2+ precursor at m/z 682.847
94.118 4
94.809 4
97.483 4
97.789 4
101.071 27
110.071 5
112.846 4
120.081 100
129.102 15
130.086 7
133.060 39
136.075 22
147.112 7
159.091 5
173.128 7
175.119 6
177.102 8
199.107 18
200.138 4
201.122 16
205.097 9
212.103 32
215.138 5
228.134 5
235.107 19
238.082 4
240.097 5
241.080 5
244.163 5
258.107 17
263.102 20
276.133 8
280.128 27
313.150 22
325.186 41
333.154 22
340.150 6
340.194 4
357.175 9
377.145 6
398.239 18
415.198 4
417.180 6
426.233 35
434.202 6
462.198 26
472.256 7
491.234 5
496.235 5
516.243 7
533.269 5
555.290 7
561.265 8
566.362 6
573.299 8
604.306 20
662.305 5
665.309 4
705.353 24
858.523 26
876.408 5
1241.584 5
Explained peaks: 133.06 [y1]; 280.13 [y2]; 604.31 [y5]; 705.35 [y6]; 205.10 [b2]; 333.15 [b3]; 462.20 [b4]; 561.27 [b5]; 263.10 [y2-NH3]; 177.10 [a2]; 434.20 [a4]; 533.27 [a5]; 313.15 [TPN internal]; 325.19 [PNI internal]; 357.18 [QEV internal]; 426.23 [TPNI internal]; 472.26 [PNIF internal]; 101.07 [immonium Q]; 120.08 [immonium F]
Proposed sequence: GFQEVVTPNIFN - 99%
Explained intensity: 55%
Protein match: Threonine--tRNA ligase 1, cytoplasmic (Tars1, Q9D0R2)
Neutral mass: 1363.679 Da
Termini: one end was not made by the enzyme

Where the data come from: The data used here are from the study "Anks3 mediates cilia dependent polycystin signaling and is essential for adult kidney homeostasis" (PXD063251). The sample was taken from Mus musculus. The sample: strain: Pkd1 flox/flox; Pax8rtTA; TetOCre; material: primary kidney cell culture; extract: anti-Anks3 immunoprecipitate, 75 kDa gel band. Digestion protease: trypsin. These spectra were measured on Q Exactive Plus.